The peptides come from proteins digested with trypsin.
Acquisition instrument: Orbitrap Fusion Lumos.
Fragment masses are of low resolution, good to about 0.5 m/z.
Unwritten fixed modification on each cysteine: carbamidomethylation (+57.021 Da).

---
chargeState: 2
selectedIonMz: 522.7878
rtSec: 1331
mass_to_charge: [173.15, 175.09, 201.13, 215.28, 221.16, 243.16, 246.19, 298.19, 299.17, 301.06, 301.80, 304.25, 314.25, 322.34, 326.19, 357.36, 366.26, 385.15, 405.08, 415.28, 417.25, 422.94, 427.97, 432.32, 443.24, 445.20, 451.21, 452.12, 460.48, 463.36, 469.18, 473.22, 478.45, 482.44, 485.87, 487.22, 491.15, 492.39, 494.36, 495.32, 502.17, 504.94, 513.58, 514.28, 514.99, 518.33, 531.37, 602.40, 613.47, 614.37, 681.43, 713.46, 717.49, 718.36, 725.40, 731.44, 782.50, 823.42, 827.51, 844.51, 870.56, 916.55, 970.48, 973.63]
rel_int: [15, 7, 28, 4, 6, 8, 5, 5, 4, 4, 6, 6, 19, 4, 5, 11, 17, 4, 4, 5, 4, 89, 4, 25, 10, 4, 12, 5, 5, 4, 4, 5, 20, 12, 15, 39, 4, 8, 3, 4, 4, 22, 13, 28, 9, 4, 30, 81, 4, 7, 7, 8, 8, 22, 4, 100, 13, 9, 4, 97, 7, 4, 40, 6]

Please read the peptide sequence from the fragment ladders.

The precursor, m/z 522.7878 with charge state 2+, has neutral mass 1043.561 Da.

y series | from C-terminus | start H2O + H+ (19.018):
y1 175.09: +156.07 = R
y2 304.25: +129.16 = E
y3 432.32: +128.07 = K/Q
y4 531.37: +99.05 = V
y5 602.40: +71.03 = A
y6 731.44: +129.04 = E
y7 844.51: +113.07 = L/I
y8 973.63: +129.12 = E
Mass difference, last y ion to MH+: 70.94 = A

Here is the b series, read from the N-terminus and starting from a proton (1.007):
b2 201.13: +200.12 = a gap, perhaps A + E, or L/I + S, or T + V
b3 314.25: +113.12 = L/I
b4 443.24: +128.99 = E
b6 613.47: +170.23 = a gap, perhaps A + V, or G + L/I
b8 870.56: +257.09 = a gap, perhaps A + W, or C(+57.02) + P, or E + K/Q, or R + T
How far from the last b ion to MH+ minus water? 156.00 = R

AELEAVKER is the matched peptide, and its calculated mass is 1043.561 Da. Telling L from I or K from Q takes more than these masses.

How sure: 0.99
Fragment annotation: 173.15 a2, 175.09 y1, 201.13 b2, 301.80 y5 2+, 304.25 y2, 314.25 b3, 357.36 y6-H2O 2+, 366.26 y6 2+, 422.94 y7 2+, 432.32 y3, 443.24 b4, 478.45 y8-H2O 2+, 487.22 y8 2+, 531.37 y4, 602.40 y5, 613.47 b6, 731.44 y6, 827.51 y7-NH3, 844.51 y7, 870.56 b8, 973.63 y8